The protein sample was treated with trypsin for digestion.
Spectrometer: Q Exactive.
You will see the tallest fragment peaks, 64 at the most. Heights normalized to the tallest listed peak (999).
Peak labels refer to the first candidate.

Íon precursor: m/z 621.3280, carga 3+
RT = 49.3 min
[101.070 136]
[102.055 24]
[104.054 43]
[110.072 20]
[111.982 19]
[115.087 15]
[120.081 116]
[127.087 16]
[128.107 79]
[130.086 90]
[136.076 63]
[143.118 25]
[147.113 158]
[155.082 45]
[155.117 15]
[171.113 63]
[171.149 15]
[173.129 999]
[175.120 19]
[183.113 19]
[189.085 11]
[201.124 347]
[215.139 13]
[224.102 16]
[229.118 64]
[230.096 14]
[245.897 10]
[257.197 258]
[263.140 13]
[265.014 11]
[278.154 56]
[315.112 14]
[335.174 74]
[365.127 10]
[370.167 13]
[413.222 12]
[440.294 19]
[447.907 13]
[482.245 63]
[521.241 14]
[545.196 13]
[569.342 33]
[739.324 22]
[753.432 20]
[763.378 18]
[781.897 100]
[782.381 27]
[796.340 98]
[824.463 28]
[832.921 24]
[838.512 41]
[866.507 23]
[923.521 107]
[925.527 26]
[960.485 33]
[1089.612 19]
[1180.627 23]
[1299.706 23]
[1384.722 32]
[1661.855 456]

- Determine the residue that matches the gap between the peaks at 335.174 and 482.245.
  gap=147.071; residue=phenylalanine (F); residue mass=147.068

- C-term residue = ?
  K = lysine.

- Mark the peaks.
  m/z 147.113: y1+ +K
m/z 278.154: y2+ +M
m/z 335.174: y3+ +G
m/z 482.245: y4+ +F
m/z 739.324: y6+ +PC[+57.0215]
m/z 370.167: y6++
m/z 796.340: y7+ +G
m/z 781.897: y14++
m/z 1661.855: y15+ +V
m/z 201.124: b2+ +TV
m/z 866.507: b8+
m/z 130.086: y1-NH3+
m/z 183.113: b2-H2O+
m/z 173.129: a2+
m/z 838.512: a8+
m/z 127.087: int. GP-CO
m/z 143.118: int. VA-CO
m/z 155.082: int. GP
m/z 171.113: int. VA
m/z 315.112: int. GPC[+57.0215]
m/z 365.127: int. C[+57.0215]FG
m/z 102.055: imm. E
m/z 104.054: imm. M
m/z 120.081: imm. F

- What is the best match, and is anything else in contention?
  {"TVVALREPSLGPC[+57.0215]FGMK": "99%"}

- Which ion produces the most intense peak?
  The ion a2+ gives the peak at m/z 173.129; it corresponds to the first 2 residues (TV), charge 1+, minus CO.

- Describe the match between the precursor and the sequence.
  Compared with the calculated m/z (621.3269), the error amounts to +1.7 ppm.

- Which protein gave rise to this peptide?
  Formate--tetrahydrofolate ligase (fhs, S6A2T9, Treponema pedis), residues 49 to 65.